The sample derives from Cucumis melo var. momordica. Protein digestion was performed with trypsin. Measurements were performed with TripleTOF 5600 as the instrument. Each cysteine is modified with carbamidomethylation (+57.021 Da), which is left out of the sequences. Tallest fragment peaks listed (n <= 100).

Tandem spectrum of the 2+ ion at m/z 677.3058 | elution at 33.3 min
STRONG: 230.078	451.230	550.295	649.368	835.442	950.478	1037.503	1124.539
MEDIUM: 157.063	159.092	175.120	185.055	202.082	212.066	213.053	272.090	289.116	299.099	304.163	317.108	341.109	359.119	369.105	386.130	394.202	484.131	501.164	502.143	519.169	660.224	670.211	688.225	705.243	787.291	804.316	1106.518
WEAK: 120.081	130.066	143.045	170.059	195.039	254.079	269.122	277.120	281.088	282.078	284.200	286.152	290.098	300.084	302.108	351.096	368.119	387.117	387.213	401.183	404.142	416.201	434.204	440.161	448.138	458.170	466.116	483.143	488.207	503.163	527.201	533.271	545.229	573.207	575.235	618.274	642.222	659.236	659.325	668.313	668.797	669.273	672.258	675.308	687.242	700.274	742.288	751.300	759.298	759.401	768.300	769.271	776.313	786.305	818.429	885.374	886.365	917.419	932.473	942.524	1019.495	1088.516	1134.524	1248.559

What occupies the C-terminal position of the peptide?
Arginine (R).

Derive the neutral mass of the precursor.
In daltons, 1352.597, from (m/z − 1.00728) × 2.

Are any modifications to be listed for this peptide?
No, none.

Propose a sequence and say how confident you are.
DNSSDWVVFER (confidence 99%)

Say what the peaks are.
120.081 = immonium F, 159.092 = immonium W, 175.120 = y1+, 202.082 = a2+, 212.066 = b2-H2O+, 213.053 = b2-NH3+, 230.078 = b2+, 272.090 = internal SSD-H2O, 277.120 = internal FE, 286.152 = y2-H2O+, 289.116 = a3+, 290.098 = internal SSD, 299.099 = b3-H2O+, 300.084 = b3-NH3+, 304.163 = y2+, 317.108 = b3+, 386.130 = b4-H2O+, 387.117 = b4-NH3+, 401.183 = internal DWV, 404.142 = b4+, 434.204 = y3-NH3+, 451.230 = y3+, 501.164 = b5-H2O+, 502.143 = b5-NH3+, 519.169 = b5+, 533.271 = y4-NH3+, 550.295 = y4+, 649.368 = y5+, 668.313 = parent-H2O++, 668.797 = parent-NH3++, 687.242 = b6-H2O+, 688.225 = b6-NH3+, 705.243 = b6+, 786.305 = b7-H2O+, 787.291 = b7-NH3+, 804.316 = b7+, 818.429 = y6-NH3+, 835.442 = y6+, 885.374 = b8-H2O+, 886.365 = b8-NH3+, 932.473 = y7-H2O+, 950.478 = y7+, 1019.495 = y8-H2O+, 1037.503 = y8+, 1106.518 = y9-H2O+, 1124.539 = y9+